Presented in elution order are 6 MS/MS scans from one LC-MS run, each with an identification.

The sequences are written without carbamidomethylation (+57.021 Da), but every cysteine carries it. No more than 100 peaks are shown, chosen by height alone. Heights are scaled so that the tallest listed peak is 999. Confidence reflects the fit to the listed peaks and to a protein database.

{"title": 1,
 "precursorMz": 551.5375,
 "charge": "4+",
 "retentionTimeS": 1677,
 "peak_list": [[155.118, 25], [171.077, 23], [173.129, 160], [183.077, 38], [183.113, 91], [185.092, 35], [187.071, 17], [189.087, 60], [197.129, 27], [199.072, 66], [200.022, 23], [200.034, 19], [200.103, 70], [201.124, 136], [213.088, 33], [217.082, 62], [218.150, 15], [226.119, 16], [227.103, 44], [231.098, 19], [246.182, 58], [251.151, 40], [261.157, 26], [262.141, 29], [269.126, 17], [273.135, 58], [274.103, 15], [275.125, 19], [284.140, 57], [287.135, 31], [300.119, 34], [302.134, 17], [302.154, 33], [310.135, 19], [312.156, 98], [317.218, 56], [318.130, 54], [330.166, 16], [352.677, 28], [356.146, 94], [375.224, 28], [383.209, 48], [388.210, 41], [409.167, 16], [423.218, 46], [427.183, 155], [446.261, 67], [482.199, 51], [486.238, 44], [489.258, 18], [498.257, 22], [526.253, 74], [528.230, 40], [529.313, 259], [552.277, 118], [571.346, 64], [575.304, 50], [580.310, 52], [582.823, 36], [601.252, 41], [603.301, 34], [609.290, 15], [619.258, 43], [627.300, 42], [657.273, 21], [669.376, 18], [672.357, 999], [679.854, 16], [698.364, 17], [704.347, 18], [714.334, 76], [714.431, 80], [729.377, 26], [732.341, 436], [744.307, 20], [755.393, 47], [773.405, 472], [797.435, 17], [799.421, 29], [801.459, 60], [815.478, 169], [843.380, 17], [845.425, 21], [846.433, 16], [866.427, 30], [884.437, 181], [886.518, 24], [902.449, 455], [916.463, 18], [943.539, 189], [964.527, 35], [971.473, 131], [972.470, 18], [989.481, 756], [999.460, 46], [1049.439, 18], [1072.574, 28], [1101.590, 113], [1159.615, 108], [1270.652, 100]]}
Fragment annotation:
ion	m/z
y2	246.182
y4	529.313
y6	714.431
y7	815.478
y8	886.518
y9	943.539
y10	1072.574
y11	1159.615
y11^2	580.310
y13^2	679.854
b2	251.151
b3	388.210
b4	489.258
b5	603.301
b5^2	302.154
b6	732.341
b7	845.425
b7^2	423.218
b8	916.463
y12-NH3	1270.652
b6-H2O	714.334
a5	575.304
a6	704.347
int. AQS-H2O	269.126
int. SEG	274.103
int. AQS	287.135
int. PWV	383.209
int. HTNE	482.199
b7+i	846.433
Best match: IHHTNEIAQSEGATGKPWVK, probability 0.99
Modifications: none | Molecular formula: C97H151N29O30 | Intensity explained: 26%

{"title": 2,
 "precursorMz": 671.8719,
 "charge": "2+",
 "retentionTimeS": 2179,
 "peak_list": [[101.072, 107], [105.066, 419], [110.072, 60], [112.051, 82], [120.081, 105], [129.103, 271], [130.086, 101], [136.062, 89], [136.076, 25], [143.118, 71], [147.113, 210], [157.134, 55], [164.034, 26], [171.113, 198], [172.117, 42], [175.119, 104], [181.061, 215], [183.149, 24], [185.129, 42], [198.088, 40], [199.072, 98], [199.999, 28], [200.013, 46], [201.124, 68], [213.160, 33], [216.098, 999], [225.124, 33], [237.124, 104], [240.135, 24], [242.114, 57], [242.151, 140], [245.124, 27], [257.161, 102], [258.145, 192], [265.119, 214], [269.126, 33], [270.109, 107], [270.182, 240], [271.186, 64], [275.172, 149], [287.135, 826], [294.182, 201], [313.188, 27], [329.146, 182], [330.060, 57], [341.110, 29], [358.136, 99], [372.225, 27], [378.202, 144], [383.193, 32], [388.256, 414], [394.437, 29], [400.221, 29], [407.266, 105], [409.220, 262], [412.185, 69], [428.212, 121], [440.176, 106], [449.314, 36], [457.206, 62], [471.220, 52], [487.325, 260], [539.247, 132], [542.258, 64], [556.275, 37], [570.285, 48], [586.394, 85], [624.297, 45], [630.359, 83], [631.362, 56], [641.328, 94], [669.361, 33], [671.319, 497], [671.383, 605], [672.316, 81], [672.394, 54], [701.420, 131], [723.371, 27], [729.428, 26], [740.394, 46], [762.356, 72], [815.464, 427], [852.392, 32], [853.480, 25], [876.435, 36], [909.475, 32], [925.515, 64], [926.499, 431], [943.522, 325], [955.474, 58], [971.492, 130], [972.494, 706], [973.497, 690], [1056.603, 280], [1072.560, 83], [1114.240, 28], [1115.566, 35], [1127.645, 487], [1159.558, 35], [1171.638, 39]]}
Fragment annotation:
ion	m/z
y1	147.113
y2	275.172
y3	388.256
y4	487.325
y5	586.394
y6	701.420
y7	815.464
y8	943.522
y9	1056.603
y10	1127.645
b2	216.098
b3	287.135
b4	400.221
y1-H2O	129.103
y1-NH3	130.086
y2-H2O	257.161
y2-NH3	258.145
y8-H2O	925.515
y8-NH3	926.499
b2-H2O	198.088
b2-NH3	199.072
b3-H2O	269.126
b3-NH3	270.109
b4-NH3	383.193
a4	372.225
int. AL-CO	157.134
int. AL	185.129
int. VL	213.160
int. LQ	242.151
int. QAL	313.188
int. NDV	329.146
int. QND	358.136
int. NDVV	428.212
int. QNDV	457.206
int. LQND	471.220
Q immonium	101.072
Best match: SQALQNDVVLQK, probability 0.99
Modifications: none | Molecular formula: C57H99N17O20 | Intensity explained: 49%

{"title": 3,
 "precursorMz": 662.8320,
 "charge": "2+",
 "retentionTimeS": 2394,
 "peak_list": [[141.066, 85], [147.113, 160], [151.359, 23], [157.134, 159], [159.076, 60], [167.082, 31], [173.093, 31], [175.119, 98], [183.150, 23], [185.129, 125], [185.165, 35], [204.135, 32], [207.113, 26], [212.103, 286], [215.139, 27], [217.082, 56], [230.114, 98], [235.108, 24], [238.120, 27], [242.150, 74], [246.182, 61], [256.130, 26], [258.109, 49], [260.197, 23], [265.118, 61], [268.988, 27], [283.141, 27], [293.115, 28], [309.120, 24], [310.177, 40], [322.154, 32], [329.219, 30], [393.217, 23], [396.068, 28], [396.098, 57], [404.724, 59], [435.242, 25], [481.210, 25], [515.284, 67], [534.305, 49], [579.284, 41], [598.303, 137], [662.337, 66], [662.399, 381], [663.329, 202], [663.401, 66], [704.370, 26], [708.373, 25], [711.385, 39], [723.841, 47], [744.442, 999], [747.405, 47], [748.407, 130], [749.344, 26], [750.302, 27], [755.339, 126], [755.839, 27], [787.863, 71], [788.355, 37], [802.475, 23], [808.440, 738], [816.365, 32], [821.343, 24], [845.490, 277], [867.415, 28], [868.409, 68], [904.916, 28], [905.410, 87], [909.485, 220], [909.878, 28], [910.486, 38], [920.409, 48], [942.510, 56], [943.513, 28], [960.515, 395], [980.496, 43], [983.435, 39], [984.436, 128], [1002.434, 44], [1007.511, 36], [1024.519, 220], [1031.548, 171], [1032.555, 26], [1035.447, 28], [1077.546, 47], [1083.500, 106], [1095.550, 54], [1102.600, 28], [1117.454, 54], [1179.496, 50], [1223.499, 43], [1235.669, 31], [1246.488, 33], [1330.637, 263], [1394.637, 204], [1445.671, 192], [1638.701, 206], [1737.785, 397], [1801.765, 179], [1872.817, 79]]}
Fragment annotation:
ion	m/z
y1	175.119
y2	322.154
y3	435.242
y4	598.303
y5	711.385
y6	808.440
y6^2	404.724
y7	909.485
y8	1024.519
y9	1095.550
b2	159.076
b3	230.114
y4-CH4SO	534.305
y6-CH4SO	744.442
y7-CH4SO	845.490
y8-CH4SO	960.515
y9-CH4SO	1031.548
y9-H2O	1077.546
b2-H2O	141.066
b3-H2O	212.103
b4-H2O	283.141
int. AAD	258.109
y7+i	910.486
y9-CH4SO+i	1032.555
Best match: GTAADTPIYIM[Oxidation]R, probability 0.99
Modifications: oxidation on M11 | Molecular formula: C57H93N15O19S | Intensity explained: 44%

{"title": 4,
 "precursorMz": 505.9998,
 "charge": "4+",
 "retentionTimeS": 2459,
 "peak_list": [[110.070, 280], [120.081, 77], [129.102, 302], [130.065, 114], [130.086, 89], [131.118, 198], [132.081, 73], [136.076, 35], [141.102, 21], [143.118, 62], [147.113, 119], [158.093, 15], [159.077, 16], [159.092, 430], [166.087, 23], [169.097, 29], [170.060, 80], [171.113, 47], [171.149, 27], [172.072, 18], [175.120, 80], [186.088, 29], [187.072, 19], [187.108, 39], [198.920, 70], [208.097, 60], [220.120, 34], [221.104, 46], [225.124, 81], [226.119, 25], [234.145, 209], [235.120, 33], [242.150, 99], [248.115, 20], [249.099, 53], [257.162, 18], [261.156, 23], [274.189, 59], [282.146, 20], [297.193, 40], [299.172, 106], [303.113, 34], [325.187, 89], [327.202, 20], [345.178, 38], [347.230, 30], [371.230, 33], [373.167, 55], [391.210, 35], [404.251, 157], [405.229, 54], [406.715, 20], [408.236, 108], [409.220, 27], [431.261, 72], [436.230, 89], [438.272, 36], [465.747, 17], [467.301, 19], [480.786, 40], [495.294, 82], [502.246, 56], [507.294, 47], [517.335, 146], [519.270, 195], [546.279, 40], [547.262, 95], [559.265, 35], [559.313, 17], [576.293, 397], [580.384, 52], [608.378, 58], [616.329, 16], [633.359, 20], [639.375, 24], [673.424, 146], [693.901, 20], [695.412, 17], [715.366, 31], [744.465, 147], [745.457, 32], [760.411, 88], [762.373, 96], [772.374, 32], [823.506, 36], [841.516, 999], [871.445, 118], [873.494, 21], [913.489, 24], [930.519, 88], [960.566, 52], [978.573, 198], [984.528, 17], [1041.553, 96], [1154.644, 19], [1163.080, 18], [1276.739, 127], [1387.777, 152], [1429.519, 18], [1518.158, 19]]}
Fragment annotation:
ion	m/z
y1	175.120
y2	274.189
y3	405.229
y4	519.270
y5	576.293
y6	762.373
b3	345.178
b5	559.313
b6	616.329
b9^2	465.747
y1-NH3	158.093
y2-NH3	257.162
y4-NH3	502.246
y5-NH3	559.265
W immonium	159.092
Best match: KTDTLGKGEEEAWGNMVR, probability 0.99
Modifications: none | Molecular formula: C85H137N25O30S | Intensity explained: 19%
Further peaks fit a co-eluting peptide: IQGLQHPAGVIGLSK [z=3] - y1 147.113, y2 234.145, b2 242.150, b3 299.172, y3 347.230, y4 404.251, y5 517.335, y7 673.424, y8 744.465, y9 841.516, y10 978.573, y13 1276.739

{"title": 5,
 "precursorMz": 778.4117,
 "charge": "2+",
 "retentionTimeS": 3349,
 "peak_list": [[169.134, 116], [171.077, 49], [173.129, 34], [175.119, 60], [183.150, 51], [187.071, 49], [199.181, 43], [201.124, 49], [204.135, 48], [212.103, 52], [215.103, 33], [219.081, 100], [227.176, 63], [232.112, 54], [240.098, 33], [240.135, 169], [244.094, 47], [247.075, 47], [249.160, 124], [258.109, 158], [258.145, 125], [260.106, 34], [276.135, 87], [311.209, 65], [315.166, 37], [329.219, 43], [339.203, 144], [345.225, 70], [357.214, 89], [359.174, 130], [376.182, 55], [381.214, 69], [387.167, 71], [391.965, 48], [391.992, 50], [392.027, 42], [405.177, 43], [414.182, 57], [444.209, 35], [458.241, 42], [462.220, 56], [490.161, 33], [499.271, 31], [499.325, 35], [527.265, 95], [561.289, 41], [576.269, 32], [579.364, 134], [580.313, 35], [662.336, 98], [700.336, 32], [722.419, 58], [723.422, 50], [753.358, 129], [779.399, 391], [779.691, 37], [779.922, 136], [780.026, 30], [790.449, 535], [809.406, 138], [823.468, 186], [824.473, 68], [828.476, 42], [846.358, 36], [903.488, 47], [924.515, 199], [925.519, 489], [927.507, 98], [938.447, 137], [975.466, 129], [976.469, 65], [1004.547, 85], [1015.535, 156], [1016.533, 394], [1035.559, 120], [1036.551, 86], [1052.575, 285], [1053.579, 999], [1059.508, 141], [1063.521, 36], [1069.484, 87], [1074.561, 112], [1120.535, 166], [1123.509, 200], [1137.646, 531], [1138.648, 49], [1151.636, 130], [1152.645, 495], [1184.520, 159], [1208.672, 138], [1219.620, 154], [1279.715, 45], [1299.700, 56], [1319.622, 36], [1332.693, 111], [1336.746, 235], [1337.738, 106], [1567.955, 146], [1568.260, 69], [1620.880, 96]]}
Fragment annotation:
ion	m/z
y1	175.119
y3	345.225
y6	722.419
y7	823.468
y8	924.515
y9	1052.575
y10	1151.636
b2	187.071
b3	258.109
b4	405.177
b3-H2O	240.098
b4-H2O	387.167
y6+i	723.422
y7+i	824.473
Best match: EGAFVQTTTYIIGR, probability 0.90
Modifications: none | Molecular formula: C70H110N18O22 | Intensity explained: 12%
Further peaks fit a co-eluting peptide: VGTVVCVGGGIGAAPLHPIAQAYK [z=3] - b3 258.145, b4 357.214, y3 381.214, y5 580.313, y7 790.449, y8 927.507, y10 1137.646, y11 1208.672, y12 1279.715, y13 1336.746, y17 1620.880

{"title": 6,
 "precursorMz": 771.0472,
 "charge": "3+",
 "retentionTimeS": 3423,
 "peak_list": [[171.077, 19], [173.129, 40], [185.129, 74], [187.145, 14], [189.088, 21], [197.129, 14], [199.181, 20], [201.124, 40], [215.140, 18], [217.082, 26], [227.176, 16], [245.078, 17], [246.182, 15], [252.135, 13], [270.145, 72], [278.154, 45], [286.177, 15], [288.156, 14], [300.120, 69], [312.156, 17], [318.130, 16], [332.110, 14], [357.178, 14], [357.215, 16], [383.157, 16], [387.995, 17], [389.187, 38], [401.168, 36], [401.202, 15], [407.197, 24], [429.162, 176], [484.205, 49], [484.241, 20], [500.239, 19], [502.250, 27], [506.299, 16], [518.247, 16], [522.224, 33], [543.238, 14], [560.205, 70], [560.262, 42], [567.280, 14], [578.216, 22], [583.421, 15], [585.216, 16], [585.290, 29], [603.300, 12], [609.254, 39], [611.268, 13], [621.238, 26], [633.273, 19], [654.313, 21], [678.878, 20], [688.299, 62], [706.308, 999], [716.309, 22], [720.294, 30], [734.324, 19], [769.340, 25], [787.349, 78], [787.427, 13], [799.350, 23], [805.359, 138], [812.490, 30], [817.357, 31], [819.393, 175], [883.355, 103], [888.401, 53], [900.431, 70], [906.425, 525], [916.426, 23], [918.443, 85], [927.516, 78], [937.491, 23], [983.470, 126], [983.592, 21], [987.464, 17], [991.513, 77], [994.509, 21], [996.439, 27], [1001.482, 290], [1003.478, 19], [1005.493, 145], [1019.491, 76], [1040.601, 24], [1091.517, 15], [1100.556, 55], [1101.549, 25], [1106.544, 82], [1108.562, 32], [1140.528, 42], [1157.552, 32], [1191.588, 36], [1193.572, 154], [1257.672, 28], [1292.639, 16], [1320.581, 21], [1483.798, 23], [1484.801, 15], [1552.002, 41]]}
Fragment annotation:
ion	m/z
y2	278.154
y3	407.197
y4	522.224
y5	609.254
y6	706.308
y7	819.393
y8	906.425
y9	1005.493
y10	1106.544
y11	1193.572
y12	1292.639
b2	185.129
b3	286.177
b4	401.202
b5	502.250
b6	603.300
b8	805.359
b9	918.443
b10	1019.491
y3-H2O	389.187
y6-H2O	688.299
b5-H2O	484.241
b6-H2O	585.290
b8-H2O	787.349
b9-H2O	900.431
b10-H2O	1001.482
b11-H2O	1100.556
int. TS-H2O	171.077
int. TV-CO	173.129
int. IT-CO	187.145
int. TS	189.088
int. IT-H2O	197.129
int. TV	201.124
int. IT	215.140
int. TD	217.082
int. DE	245.078
int. TVS-H2O	270.145
int. TVS	288.156
int. PSD	300.120
int. TDT	318.130
int. SDE	332.110
int. PSDE	429.162
int. PSDEM	560.205
b11-H2O+i	1101.549
Best match: LATDTTSDITVSTVSLPSDEMK, probability 0.99
Modifications: none | Molecular formula: C96H163N23O40S | Intensity explained: 71%

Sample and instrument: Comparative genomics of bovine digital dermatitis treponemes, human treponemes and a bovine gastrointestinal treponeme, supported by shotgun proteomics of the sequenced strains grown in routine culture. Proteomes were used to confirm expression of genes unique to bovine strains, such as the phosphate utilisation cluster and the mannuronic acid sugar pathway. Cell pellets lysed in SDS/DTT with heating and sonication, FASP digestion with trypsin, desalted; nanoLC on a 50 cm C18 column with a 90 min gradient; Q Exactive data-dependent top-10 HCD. Conditions of this sample: organism: Treponema phagedenis; material: cell pellet. The digest was prepared with trypsin. The spectra were recorded on Q Exactive.